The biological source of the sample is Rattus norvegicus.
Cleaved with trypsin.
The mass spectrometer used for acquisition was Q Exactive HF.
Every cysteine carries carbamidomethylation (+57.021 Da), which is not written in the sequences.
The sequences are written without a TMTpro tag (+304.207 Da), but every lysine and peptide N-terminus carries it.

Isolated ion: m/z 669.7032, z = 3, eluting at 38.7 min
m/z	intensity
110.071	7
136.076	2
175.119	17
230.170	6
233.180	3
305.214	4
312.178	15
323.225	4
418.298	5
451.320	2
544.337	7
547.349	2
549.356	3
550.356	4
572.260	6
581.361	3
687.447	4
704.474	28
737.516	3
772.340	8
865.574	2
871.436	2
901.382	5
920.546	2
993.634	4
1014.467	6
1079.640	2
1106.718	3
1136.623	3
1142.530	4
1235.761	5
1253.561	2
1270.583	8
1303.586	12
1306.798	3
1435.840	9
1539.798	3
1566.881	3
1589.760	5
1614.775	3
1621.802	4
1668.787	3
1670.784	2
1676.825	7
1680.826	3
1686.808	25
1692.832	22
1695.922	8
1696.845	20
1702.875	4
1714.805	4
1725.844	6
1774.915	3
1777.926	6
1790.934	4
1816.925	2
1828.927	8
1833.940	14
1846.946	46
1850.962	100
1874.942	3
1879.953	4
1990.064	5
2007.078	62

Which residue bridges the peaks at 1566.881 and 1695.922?
The separation is 129.041, consistent with glutamate (E) at residue mass 129.043.

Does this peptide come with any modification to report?
No reportable modification.

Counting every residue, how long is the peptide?
It has 11 residues.

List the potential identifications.
KQQLEAEMEHR (very high, 99%)

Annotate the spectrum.
ion	m/z
imm. H	110.071
y_1	175.119
cleaved tag	305.214
y_2	312.178
y_4	572.260
b_1	737.516
y_6	772.340
b_2	865.574
y_7	901.382
b_3	993.634
y_8	1014.467
b_4	1106.718
y_9	1142.530
b_5	1235.761
y_10-NH3	1253.561
y_10	1270.583
b_6	1306.798
b_7	1435.840
b_8	1566.881
b_9	1695.922

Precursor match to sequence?
The theoretical value, m/z 669.7028, yields a relative error of +0.7 ppm.

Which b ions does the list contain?
b1, b2, b3, b4, b5, b6, b7, b8 and b9.

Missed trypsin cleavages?
The missed-cleavage count is 1, with no cut after K1.

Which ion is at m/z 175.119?
At m/z 175.119: y_1, corresponding to the last residue (R), charge 1+.